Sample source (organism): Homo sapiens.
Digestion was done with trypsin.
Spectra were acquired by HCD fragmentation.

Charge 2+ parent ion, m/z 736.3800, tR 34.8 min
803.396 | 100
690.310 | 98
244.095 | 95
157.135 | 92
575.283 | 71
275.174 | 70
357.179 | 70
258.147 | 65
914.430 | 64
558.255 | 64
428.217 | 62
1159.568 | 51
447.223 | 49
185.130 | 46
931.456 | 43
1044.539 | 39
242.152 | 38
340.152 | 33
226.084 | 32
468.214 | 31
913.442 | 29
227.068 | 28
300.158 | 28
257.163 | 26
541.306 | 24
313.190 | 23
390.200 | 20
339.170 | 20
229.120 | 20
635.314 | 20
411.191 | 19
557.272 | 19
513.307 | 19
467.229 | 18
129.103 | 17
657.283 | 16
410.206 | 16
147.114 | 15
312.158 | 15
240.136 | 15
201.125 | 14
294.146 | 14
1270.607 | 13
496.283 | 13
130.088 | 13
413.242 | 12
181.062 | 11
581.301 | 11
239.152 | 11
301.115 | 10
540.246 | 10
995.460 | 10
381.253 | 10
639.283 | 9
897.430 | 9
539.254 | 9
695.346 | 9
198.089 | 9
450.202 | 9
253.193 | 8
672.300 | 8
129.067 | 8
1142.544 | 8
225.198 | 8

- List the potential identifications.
  ALQDLQLDQGN[+0.9840]QK
Confidence: almost certain, 99%
Other candidates: nothing close

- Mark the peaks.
  - 803.396: y7
- 690.310: y6
- 244.095: internal QD
- 157.135: a2
- 575.283: y5
- 275.174: y2
- 357.179: internal LQD
- 258.147: y2-NH3
- 914.430: y8-NH3
- 558.255: y5-NH3
- 428.217: b4
- 1159.568: y10
- 447.223: y4
- 185.130: b2
- 931.456: y8
- 1044.539: y9
- 242.152: internal LQ
- 913.442: y8-H2O
- 257.163: y2-H2O
- 541.306: b5
- 313.190: b3
- 390.200: y3
- 229.120: internal DL
- 635.314: y11-H2O²⁺
- 411.191: b4-NH3
- 513.307: a5
- 129.103: y1-H2O
- 410.206: b4-H2O
- 147.114: y1
- 201.125: internal DL-CO
- 1270.607: y11-NH3
- 130.088: y1-NH3
- 301.115: internal DQG
- 672.300: y6-H2O
- 1142.544: y10-NH3